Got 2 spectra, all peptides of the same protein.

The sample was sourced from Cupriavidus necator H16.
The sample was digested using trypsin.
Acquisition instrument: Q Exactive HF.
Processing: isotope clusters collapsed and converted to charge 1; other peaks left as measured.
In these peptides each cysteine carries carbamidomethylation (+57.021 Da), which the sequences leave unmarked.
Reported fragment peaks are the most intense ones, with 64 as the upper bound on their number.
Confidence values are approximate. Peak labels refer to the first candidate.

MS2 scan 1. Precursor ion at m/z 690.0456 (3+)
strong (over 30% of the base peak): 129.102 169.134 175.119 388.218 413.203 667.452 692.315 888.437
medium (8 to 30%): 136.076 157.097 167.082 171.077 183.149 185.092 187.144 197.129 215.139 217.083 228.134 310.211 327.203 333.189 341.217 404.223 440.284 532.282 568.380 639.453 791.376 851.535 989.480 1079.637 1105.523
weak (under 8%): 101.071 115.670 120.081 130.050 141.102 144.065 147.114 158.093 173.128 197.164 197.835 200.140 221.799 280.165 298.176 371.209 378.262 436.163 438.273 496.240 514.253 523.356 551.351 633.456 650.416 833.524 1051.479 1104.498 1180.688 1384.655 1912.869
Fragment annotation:
y1 +R	175.119
y3 +SA	333.189
y4 +A	404.223
y5 +Q	532.282
y6 +C	692.315
y7 +V	791.376
y8 +P	888.437
y9 +T	989.480
y10 +D	1104.498
b5	568.380
b6 +V	667.452
b8 +PS	851.535
b10 +LD	1079.637
b11 +T	1180.688
y1-NH3	158.093
y13-NH3	1384.655
b4-NH3	438.273
b5-NH3	551.351
b6-NH3	650.416
b8-H2O	833.524
a6	639.453
int(PS-CO)	157.097
int(PS-H2O)	167.082
int(VP-CO)	169.134
int(PS)	185.092
int(VP)	197.129
int(LN-CO)	200.140
int(DT)	217.083
int(LN)	228.134
int(PSL-H2O)	280.165
int(PSL)	298.176
int(IVP)	310.211
int(VLN)	327.203
int(LNI)	341.217
int(PSLD)	413.203
int(VLNI)	440.284
int(PSLDT)	514.253
imm Q	101.071
Best match: KVLNIVPSLDTPVCQASAR, firm, 99%

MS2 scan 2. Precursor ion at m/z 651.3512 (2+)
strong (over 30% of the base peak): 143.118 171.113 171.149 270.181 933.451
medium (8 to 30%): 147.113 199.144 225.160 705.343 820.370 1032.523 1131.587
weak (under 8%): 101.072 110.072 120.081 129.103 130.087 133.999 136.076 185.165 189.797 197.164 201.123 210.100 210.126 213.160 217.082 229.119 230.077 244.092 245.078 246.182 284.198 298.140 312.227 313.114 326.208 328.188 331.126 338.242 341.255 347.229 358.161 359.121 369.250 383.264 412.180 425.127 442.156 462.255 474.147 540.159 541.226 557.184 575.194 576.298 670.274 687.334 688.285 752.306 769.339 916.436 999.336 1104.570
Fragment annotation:
y1 +K	147.113
y2 +V	246.182
y3 +T	347.229
y4 +D	462.255
y5 +N	576.298
y6 +E	705.343
y7 +D	820.370
y8 +L	933.451
y9 +V	1032.523
y10 +V	1131.587
b2 +AV	171.113
b3 +V	270.181
b4 +V	369.250
y1-H2O	129.103
y1-NH3	130.087
y6-H2O	687.334
a2	143.118
a4	341.255
int(VV-CO)	171.149
int(VL-CO)	185.165
int(VV)	199.144
int(TV)	201.123
int(VL)	213.160
int(DT)	217.082
int(LD)	229.119
int(ND)	230.077
int(EN)	244.092
int(DE)	245.078
int(VVL)	312.227
int(NDT-H2O)	313.114
int(VLD)	328.188
int(NDT)	331.126
int(LDE)	358.161
int(DEN)	359.121
int(DEND)	474.147
Best match: AVVVLDENDTVK, firm, 99%

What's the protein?
Thiol peroxidase (tpx, Q0K6X1).

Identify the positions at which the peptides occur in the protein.
KVLNIVPSLDTPVCQASAR (47-65), AVVVLDENDTVK (133-144).

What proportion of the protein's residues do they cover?
19% of the sequence (31 out of 166 residues).